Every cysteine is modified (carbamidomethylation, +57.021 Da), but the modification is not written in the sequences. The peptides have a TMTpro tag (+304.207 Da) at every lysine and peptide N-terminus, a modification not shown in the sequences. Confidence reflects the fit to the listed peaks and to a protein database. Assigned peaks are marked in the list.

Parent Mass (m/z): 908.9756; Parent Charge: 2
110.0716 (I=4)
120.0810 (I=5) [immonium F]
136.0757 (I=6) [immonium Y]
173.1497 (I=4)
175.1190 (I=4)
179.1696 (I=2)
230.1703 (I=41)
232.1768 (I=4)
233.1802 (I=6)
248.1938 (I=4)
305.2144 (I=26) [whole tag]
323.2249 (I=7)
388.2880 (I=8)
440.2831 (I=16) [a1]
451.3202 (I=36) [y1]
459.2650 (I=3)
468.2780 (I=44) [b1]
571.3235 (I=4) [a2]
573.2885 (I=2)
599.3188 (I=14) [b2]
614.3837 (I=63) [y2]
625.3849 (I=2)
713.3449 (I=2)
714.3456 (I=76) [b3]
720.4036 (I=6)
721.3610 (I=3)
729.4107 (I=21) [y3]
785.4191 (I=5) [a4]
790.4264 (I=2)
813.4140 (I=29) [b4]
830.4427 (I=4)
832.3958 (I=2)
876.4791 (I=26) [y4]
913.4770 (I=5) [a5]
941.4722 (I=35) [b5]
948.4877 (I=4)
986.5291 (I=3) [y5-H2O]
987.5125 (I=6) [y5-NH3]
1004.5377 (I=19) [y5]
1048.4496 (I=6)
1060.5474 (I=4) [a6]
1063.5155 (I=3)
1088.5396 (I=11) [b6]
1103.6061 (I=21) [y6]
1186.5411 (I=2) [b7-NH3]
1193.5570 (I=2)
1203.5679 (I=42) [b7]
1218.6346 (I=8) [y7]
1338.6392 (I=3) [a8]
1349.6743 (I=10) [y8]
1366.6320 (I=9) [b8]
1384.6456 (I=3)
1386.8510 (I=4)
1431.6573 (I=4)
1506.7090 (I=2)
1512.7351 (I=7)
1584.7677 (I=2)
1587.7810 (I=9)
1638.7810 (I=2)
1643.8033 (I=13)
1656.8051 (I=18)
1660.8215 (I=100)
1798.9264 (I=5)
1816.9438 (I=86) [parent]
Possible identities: {"YMDVQFDYK": "99%"}
Modified residues: only the fixed ones; Chemical formula: C72[13C]14H127N13[15N]4O23S; Monoisotopic mass: 1815.9363 Da; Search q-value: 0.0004; Source protein: Unconventional myosin-Ic (MYO1C, A0A9F2R652); Residues: 166-174

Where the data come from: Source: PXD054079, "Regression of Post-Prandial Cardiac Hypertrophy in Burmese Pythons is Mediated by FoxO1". The specimen is from Python bivittatus. The sample: material: heart ventricle tissue; mixed: pooled feeding timepoints (TMT multiplex). Digestion was done with trypsin. The measurements were made on Q Exactive HF-X. Charge deconvolution was applied to those fragments whose charge was readable.